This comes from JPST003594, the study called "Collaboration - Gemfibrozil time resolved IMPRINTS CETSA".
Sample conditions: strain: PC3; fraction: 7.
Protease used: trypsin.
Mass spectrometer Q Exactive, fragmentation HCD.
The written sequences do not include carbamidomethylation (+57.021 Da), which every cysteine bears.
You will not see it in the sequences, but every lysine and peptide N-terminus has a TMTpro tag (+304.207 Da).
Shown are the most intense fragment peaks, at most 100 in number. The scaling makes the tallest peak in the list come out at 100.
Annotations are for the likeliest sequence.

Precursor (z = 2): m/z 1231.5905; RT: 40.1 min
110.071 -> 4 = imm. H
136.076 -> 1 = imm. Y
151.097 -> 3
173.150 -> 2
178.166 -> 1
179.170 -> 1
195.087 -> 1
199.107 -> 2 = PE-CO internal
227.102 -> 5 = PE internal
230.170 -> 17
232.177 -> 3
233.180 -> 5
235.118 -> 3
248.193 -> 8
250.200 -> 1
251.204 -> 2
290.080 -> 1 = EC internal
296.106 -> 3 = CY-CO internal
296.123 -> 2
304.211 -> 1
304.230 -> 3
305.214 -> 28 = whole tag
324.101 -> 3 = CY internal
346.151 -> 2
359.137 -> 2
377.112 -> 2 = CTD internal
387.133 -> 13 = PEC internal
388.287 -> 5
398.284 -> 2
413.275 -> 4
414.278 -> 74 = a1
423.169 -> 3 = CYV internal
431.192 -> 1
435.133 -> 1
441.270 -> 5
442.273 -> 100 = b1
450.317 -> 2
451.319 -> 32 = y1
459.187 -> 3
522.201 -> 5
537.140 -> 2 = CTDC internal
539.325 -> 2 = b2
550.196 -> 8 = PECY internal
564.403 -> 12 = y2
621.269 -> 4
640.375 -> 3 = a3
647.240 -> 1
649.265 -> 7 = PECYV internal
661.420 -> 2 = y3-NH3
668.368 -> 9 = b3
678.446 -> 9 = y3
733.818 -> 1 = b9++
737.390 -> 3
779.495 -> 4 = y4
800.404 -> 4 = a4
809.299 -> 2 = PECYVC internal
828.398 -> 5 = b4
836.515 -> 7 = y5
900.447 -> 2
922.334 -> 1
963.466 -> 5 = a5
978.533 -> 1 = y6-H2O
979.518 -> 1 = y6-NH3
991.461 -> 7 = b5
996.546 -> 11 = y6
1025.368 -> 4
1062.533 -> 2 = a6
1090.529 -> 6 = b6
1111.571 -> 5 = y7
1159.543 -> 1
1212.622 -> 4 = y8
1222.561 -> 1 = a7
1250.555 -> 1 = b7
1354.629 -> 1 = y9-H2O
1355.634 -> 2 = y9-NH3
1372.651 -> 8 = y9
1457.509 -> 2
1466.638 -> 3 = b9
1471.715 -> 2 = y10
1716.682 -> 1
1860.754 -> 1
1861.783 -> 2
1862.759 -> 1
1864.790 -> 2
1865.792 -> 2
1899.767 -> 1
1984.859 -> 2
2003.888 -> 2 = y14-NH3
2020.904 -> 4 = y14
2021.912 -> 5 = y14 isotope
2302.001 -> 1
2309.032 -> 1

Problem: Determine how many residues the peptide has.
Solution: Number of residues: 15.

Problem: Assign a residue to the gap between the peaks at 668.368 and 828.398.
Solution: The separation is 160.030, consistent with cysteine (C) with carbamidomethylation at residue mass 160.031.

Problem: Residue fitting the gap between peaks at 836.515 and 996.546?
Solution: Spacing 160.031 -> cysteine (C) with carbamidomethylation, residue mass 160.031.

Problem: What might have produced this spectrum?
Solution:
1. HPECYVCTDCGTNLK (0.99)

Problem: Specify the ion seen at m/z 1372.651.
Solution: m/z 1372.651, ion y9, the last 9 residues (CTDCGTNLK), charge 1+.

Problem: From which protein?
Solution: PDZ and LIM domain protein 1 (PDLIM1, O00151), residues 280 to 294.

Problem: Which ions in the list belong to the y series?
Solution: y1, y2, y3, y4, y5, y6, y7, y8, y9, y10 and y14.

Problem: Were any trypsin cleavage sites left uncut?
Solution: It has none.